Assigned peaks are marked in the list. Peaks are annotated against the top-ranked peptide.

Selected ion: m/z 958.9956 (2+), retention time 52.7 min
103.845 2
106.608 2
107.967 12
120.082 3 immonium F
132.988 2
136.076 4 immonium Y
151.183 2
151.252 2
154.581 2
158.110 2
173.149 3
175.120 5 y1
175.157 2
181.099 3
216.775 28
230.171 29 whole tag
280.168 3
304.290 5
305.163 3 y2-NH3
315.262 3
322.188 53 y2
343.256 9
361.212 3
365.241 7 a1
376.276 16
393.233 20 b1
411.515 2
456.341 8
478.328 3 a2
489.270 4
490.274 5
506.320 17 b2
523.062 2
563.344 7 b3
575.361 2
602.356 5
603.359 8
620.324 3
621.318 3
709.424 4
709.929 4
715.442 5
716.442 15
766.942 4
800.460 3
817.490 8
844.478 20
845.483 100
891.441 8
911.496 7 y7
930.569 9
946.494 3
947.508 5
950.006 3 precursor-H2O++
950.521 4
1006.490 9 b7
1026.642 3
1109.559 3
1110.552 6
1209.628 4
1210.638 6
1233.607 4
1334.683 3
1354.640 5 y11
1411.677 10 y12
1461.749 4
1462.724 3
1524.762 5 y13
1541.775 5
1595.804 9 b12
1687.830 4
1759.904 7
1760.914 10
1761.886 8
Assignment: (+229.16)-YLGPAC(+57.02)DLTLFDFR (90%)
Modifications: a TMT 6/10/11-plex tag on the N-terminus and carbamidomethylation on C6; Molecular formula: C86[13C]4H134N19[15N]O24S; Matched intensity: 33%; Bonds covered: 6 of 13; Neutral mass: 1915.977 Da

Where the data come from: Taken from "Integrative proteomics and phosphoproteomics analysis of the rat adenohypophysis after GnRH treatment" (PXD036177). organism=Rattus norvegicus. The sample: material: adenohypophysis; multiplexed conditions: negative control and GnRH (gonadorelin) treated. Digest: trypsin. Fragment spectra were generated by HCD and measured on Q Exactive HF.